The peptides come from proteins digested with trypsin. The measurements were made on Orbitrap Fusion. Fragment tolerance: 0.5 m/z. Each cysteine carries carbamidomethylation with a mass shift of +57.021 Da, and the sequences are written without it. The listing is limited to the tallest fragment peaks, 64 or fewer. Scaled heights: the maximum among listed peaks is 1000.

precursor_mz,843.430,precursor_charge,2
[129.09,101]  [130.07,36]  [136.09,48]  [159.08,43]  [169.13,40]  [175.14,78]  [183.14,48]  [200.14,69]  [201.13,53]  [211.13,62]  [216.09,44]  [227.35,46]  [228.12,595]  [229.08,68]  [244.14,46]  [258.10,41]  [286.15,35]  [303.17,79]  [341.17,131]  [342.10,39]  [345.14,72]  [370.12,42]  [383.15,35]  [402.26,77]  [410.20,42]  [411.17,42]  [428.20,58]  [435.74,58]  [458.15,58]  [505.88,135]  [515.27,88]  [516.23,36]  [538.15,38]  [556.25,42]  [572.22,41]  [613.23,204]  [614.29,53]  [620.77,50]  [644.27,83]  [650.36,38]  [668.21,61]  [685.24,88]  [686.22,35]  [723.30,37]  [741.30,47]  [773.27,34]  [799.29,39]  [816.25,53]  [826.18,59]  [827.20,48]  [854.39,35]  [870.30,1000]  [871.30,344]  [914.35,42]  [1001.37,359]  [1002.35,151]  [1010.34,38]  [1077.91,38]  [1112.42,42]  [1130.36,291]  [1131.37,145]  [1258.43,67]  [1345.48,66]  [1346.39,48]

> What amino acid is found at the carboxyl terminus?
R, arginine.

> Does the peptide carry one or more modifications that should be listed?
No modification to report.

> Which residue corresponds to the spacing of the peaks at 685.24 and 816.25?
The gap is 131.01, which matches methionine (M), residue mass 131.04.

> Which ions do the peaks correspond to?
175.14 y1, 200.14 a2, 211.13 b2-NH3, 228.12 b2, 286.15 y2-NH3, 303.17 y2, 341.17 b3, 402.26 y3, 410.20 b4-H2O, 411.17 b4-NH3, 428.20 b4, 435.74 y7^2+, 515.27 y4, 516.23 y4 M+1, 538.15 b5-H2O, 556.25 b5, 644.27 y5, 668.21 b6-NH3, 685.24 b6, 686.22 b6 M+1, 773.27 y6, 799.29 b7-NH3, 816.25 b7, 870.30 y7, 871.30 y7 M+1, 1001.37 y8, 1002.35 y8 M+1, 1112.42 y9-H2O, 1130.36 y9, 1131.37 y9 M+1, 1258.43 y10, 1345.48 y11, 1346.39 y11 M+1

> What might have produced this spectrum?
LNLSQEMPEELVQR
Confidence: almost certain, 99%
Lower-ranked matches: none close